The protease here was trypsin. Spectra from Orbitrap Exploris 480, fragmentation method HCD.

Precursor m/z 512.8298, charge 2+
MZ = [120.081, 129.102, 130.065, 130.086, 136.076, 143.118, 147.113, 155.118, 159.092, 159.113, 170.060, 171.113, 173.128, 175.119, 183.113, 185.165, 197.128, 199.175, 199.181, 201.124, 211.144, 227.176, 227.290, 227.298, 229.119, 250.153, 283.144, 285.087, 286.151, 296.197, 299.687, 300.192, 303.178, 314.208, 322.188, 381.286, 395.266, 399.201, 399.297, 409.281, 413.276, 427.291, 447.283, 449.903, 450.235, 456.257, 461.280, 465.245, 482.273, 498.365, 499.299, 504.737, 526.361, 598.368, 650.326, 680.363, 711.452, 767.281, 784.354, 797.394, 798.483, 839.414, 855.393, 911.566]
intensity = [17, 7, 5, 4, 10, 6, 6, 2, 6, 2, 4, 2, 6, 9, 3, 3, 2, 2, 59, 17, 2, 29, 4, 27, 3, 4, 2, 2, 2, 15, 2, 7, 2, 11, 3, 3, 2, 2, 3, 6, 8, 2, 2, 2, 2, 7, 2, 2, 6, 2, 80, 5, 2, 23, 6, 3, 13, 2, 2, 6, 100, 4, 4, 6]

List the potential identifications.
LLSLVPVQR 99%

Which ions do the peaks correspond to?
173.13 is LS-CO internal, 175.12 is y1, 183.11 is LS-H2O internal, 197.13 is VP internal, 199.18 is a2, 201.12 is LS internal, 227.18 is b2, 250.15 is y4 2+, 286.15 is y2-NH3, 296.20 is b3-H2O, 299.69 is y5 2+, 300.19 is SLV internal, 303.18 is y2, 314.21 is b3, 399.30 is a4, 409.28 is b4-H2O, 413.28 is LSLV internal, 427.29 is b4, 447.28 is y8-H2O 2+, 482.27 is y4-NH3, 498.37 is a5, 499.30 is y4, 526.36 is b5, 598.37 is y5, 711.45 is y6, 798.48 is y7, 911.57 is y8

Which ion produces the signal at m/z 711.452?
That's y6 at m/z 711.452, in other words the last 6 residues (LVPVQR), charge 1+.